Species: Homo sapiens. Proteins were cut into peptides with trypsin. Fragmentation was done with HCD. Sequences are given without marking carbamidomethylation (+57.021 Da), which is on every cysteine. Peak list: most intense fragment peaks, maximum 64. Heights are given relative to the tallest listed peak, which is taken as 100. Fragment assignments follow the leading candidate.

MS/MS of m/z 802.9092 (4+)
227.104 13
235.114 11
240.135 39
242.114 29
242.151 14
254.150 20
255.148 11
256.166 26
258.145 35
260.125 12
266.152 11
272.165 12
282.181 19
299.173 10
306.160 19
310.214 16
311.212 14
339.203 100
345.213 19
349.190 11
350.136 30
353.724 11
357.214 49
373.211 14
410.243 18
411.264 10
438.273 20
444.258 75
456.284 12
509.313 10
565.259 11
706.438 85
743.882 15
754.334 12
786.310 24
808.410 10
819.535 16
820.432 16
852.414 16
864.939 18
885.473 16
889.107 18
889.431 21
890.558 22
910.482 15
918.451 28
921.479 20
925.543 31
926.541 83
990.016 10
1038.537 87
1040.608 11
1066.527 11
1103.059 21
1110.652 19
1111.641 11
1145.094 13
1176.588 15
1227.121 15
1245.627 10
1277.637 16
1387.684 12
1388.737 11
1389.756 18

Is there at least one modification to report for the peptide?
Yes, the peptide bears oxidation on M10.

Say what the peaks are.
int. GVT-H2O 240.135 | y2-NH3 255.148 | b3 256.166 | int. GVT 258.145 | int. VAQ 299.173 | b4-H2O 339.203 | int. TTM[Oxidation] 350.136 | b4 357.214 | b5-H2O 438.273 | y4 444.258 | b5 456.284 | b6-H2O 509.313 | y13²⁺ 743.882 | y14²⁺ 808.410 | y15²⁺ 864.939 | y8 885.473 | y24³⁺ 918.451 | y16²⁺ 921.479 | y17²⁺ 990.016 | y18²⁺ 1038.537 | y19²⁺ 1103.059 | y20²⁺ 1176.588 | y21²⁺ 1227.121 | y22-CH4SO²⁺ 1245.627 | y22²⁺ 1277.637

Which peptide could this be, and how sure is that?
VGVTVAQTTM[Oxidation]EPHLLEACVRDVLNDTAPR
Probability correct: 0.99

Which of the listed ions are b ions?
b3, b4 and b5.

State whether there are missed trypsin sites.
Uncut after R20; total 1.

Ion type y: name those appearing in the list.
y4, y8, y13, y14, y15, y16, y17, y18, y19, y20, y21, y22 and y24.